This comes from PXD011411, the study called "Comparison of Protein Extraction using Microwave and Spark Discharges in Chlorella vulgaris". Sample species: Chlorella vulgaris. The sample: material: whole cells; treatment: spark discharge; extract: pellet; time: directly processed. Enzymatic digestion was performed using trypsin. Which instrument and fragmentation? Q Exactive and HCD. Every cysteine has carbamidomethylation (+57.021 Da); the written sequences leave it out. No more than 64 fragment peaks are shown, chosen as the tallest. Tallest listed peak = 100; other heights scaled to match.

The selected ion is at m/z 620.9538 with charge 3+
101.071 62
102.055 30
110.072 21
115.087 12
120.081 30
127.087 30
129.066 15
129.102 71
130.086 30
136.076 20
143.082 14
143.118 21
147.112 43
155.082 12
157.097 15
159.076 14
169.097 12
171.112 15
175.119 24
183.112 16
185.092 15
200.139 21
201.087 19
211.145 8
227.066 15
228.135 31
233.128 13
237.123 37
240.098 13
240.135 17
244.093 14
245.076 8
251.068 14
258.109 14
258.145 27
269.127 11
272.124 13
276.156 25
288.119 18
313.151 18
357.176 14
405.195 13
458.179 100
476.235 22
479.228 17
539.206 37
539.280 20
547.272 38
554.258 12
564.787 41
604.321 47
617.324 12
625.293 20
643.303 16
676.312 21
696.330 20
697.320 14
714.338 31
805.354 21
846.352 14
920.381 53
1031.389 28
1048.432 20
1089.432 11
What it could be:
* QVEQSAAVQDEEAAEEK - 0.99
PTMs: none; Formula: C75H121N21O34; Calculated monoisotopic mass: 1859.8385 Da; Error: +0.6 ppm; Intensity explained: 44%; Bonds covered: 13 of 16; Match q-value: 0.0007
Assigned peaks:
101.071 62 a1
102.055 30 imm(E)
110.072 21 unassigned
115.087 12 unassigned
120.081 30 unassigned
127.087 30 unassigned
129.066 15 unassigned
129.102 71 y1-H2O
130.086 30 y1-NH3
136.076 20 unassigned
143.082 14 unassigned
143.118 21 unassigned
147.112 43 y1
155.082 12 unassigned
157.097 15 unassigned
159.076 14 unassigned
169.097 12 unassigned
171.112 15 unassigned
175.119 24 unassigned
183.112 16 unassigned
185.092 15 unassigned
200.139 21 a2
201.087 19 unassigned
211.145 8 unassigned
227.066 15 unassigned
228.135 31 b2
233.128 13 unassigned
237.123 37 unassigned
240.098 13 unassigned
240.135 17 unassigned
244.093 14 unassigned
245.076 8 unassigned
251.068 14 unassigned
258.109 14 unassigned
258.145 27 y2-H2O
269.127 11 unassigned
272.124 13 int. EAA
276.156 25 y2
288.119 18 unassigned
313.151 18 unassigned
357.176 14 b3
405.195 13 y3
458.179 100 unassigned
476.235 22 y4
479.228 17 unassigned
539.206 37 unassigned
539.280 20 unassigned
547.272 38 y5
554.258 12 b5-H2O
564.787 41 unassigned
604.321 47 unassigned
617.324 12 unassigned
625.293 20 b6-H2O
643.303 16 b6
676.312 21 y6
696.330 20 b7-H2O
697.320 14 b7-NH3
714.338 31 b7
805.354 21 y7
846.352 14 unassigned
920.381 53 y8
1031.389 28 unassigned
1048.432 20 y9
1089.432 11 unassigned